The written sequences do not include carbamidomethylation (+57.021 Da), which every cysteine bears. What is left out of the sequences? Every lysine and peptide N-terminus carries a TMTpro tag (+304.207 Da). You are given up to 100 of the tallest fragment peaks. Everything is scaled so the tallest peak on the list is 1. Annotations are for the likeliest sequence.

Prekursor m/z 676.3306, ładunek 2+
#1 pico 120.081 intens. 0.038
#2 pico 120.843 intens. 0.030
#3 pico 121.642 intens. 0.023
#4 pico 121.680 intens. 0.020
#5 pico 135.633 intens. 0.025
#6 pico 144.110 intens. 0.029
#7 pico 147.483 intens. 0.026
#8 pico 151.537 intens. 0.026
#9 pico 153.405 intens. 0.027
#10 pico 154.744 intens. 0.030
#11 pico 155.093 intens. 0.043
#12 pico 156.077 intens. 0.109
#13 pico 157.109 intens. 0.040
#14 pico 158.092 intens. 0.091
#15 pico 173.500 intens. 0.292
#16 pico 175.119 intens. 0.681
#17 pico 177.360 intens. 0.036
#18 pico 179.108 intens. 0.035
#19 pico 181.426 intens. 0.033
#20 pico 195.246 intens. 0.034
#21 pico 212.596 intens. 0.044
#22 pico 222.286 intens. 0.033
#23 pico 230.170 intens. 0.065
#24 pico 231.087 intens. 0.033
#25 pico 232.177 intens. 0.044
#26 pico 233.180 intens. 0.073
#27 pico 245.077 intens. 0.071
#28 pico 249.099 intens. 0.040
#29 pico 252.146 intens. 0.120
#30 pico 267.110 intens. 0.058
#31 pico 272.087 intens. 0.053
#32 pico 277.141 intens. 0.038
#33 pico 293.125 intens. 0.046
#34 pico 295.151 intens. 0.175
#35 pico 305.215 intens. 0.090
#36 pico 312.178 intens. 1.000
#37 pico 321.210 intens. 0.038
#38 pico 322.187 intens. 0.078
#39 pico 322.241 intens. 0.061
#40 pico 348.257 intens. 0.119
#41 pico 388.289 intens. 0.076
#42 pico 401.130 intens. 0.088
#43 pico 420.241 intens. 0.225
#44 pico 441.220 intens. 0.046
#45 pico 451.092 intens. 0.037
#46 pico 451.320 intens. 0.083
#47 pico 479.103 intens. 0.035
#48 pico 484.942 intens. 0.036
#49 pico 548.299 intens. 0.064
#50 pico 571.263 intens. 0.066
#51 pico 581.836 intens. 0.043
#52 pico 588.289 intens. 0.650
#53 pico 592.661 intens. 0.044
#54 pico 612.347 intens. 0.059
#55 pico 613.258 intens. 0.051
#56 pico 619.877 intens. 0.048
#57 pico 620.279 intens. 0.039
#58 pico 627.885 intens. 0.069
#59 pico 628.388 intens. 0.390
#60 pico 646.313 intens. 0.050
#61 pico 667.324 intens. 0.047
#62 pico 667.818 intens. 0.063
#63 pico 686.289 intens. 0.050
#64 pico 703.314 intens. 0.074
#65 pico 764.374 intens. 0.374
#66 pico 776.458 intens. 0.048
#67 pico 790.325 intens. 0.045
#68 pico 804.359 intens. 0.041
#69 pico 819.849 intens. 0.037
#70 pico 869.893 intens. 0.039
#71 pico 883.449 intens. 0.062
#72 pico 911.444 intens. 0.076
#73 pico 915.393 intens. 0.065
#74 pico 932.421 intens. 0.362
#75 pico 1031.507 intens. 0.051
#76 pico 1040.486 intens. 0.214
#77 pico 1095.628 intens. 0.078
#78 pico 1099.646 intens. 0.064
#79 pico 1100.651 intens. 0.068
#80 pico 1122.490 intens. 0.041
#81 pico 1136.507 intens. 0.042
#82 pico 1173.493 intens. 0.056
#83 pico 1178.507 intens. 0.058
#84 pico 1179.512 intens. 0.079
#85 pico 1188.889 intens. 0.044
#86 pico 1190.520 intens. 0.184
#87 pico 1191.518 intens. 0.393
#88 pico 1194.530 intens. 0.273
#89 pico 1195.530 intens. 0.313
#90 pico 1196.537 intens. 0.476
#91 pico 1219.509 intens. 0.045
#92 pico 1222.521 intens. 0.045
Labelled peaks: 175.119 y(1), 312.178 y(2), 441.220 y(3), 588.289 y(4), 703.314 y(5), 804.359 y(6), 932.421 y(7), 420.241 b(1), 548.299 b(2), 764.374 b(4), 911.444 b(5), 1040.486 b(6), 157.109 y(1)-H2O, 158.092 y(1)-NH3, 295.151 y(2)-NH3, 571.263 y(4)-NH3, 686.289 y(5)-NH3, 915.393 y(7)-NH3, 883.449 a(5), 667.324 prec-H2O^2, 667.818 prec-NH3^2, 249.099 internal EH-H2O, 267.110 internal EH, 120.081 imm. F, 305.215 cleaved tag
Match: DQTDFEHR (near certain)
Modified residues: only the fixed ones | Elemental formula: C51[13C]7H87N15[15N]2O20 | Monoisotopic mass: 1350.6489 Da | Error: -1.7 ppm | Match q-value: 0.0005 | Source protein: ATP-dependent 6-phosphofructokinase, muscle type (Pfkm, P47858) | Taxon: Rattus norvegicus | Neutral mass: 1350.647 Da | Residues whose order the peaks leave open: none

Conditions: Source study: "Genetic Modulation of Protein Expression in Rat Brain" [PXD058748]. Taxon: Rattus norvegicus. Sample details: material: whole brain. Enzyme used for proteolysis: trypsin. The mass spectrometer used was Orbitrap Fusion, with HCD as the fragmentation method.